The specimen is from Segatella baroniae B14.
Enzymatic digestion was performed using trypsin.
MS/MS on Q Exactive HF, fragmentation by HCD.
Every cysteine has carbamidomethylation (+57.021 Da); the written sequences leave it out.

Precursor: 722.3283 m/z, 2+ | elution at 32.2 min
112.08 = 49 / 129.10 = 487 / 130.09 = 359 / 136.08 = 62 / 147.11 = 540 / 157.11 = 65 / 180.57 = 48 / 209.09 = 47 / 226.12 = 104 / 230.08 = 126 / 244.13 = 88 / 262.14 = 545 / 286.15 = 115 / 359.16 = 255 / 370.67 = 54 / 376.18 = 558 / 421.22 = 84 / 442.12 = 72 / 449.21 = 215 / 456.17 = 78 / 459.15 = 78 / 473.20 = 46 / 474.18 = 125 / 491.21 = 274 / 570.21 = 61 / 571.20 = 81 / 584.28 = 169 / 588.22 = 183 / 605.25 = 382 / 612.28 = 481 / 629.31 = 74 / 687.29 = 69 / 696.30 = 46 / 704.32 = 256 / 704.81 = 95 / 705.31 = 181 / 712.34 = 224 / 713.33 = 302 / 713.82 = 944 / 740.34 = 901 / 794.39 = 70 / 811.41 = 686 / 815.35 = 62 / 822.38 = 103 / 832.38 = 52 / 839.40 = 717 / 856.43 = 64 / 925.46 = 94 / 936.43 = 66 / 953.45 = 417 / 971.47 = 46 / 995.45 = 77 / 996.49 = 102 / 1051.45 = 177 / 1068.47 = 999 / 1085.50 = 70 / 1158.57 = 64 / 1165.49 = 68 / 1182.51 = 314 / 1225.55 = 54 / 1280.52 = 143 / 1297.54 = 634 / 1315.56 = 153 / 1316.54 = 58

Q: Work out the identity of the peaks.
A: 1068.47: b8, 713.82: p-NH3++, 740.34: b5, 839.40: b6, 811.41: a6, 1297.54: b10, 376.18: y3, 262.14: y2, 147.11: y1, 129.10: y1-H2O, 612.28: b4, 953.45: b7, 605.25: y5, 130.09: y1-NH3, 1182.51: b9, 713.33: p-H2O++, 491.21: y4, 704.32: y6, 359.16: y3-NH3, 712.34: a5, 449.21: b3, 588.22: y5-NH3, 1051.45: b8-NH3, 584.28: a4, 1280.52: b10-NH3, 230.08: internal ND, 474.18: y4-NH3, 286.15: b2, 822.38: b6-NH3, 925.46: a7, 244.13: y2-H2O, 421.22: a3, 459.15: internal NDND, 995.45: y8, 687.29: y6-NH3, 1165.49: b9-NH3, 936.43: b7-NH3, 136.08: Y immonium, 815.35: y7-NH3, 370.67: b5++, 832.38: y7, 473.20: y4-H2O

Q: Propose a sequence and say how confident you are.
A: {"REYYQVNDNDK": "high"}

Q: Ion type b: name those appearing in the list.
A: b2, b3, b4, b5, b6, b7, b8, b9 and b10.

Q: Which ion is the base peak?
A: The ion b8 accounts for m/z 1068.47: the first 8 residues (REYYQVND), charge 1+.